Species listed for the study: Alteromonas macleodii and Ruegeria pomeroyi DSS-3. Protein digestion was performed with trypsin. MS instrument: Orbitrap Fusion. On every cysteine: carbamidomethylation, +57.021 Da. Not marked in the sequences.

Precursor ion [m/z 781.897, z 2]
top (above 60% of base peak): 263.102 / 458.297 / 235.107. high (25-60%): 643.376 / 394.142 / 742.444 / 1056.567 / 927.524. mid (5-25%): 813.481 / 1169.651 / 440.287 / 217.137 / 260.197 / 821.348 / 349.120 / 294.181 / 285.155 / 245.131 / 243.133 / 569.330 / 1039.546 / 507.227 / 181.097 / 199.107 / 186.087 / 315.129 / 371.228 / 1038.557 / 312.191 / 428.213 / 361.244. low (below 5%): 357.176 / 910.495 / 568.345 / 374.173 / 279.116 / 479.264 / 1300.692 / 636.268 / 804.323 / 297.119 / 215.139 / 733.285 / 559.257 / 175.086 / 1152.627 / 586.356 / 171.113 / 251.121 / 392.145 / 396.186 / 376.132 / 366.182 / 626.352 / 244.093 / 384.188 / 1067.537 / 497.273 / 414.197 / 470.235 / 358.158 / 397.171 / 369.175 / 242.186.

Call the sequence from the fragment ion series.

From precursor m/z 781.897 and charge 2+, the neutral mass comes to 1561.779 Da.

y series, C-terminal end first, starting from the mass of water plus a proton (19.018):
y2 260.197: +241.179 = a gap consistent with K + L/I
y3 361.244: +101.047 = T
y4 458.297: +97.053 = P
y5 586.356: +128.059 = Q
y6 643.376: +57.020 = G
y7 742.444: +99.068 = V
y8 813.481: +71.037 = A
y9 927.524: +114.043 = N
y10 1056.567: +129.043 = E
y11 1169.651: +113.084 = L/I
y12 1300.692: +131.041 = M
Delta (MH+ - last y): 262.09 = a gap consistent with D + F, or M + M

Start at 1.007 (a proton) and follow the b series from the N-terminus:
b2 263.102: +262.095 = a gap consistent with D + F, or M + M
b3 394.142: +131.040 = M
b4 507.227: +113.085 = L/I
b5 636.268: +129.041 = E
b7 821.348: +185.080 = a gap consistent with A + N, or G + Q

So far the sequence reads [262.095]MLENAVGQPT[241.179], with masses in place of the unread parts. L stands for leucine or isoleucine, which have the same mass.

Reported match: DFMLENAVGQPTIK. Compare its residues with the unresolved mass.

DF accounts for the 262.095 gap (calc. 262.095).
IK accounts for the 241.179 gap (calc. 241.179).
Peptide mass: 1561.781 Da (calculated).

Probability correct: 99%
Peak annotations:
int(AV) 171.113
int(PT-18) 181.097
int(NA) 186.087
int(PT) 199.107
int(TI) 215.139
int(ML-28) 217.137
a2 235.107
y2-18 242.186
int(LE) 243.133
int(EN) 244.093
int(ML) 245.131
int(FM-28) 251.121
y2 260.197
b2 263.102
int(FM) 279.116
int(NAV) 285.155
int(PTI-18) 294.181
int(ENA-18) 297.119
int(PTI) 312.191
int(ENA) 315.129
int(LEN) 357.176
y3 361.244
int(MLE) 374.173
b3-18 376.132
int(GQPT) 384.188
b3 394.142
int(ENAV) 414.197
int(LENA) 428.213
y4-18 440.287
y4 458.297
b4 507.227
y5-18 568.345
y5-17 569.330
y5 586.356
y6-17 626.352
b5 636.268
y6 643.376
b6-17 733.285
y7 742.444
b7-17 804.323
y8 813.481
b7 821.348
y9-17 910.495
y9 927.524
y10-18 1038.557
y10-17 1039.546
y10 1056.567
y11-17 1152.627
y11 1169.651
y12 1300.692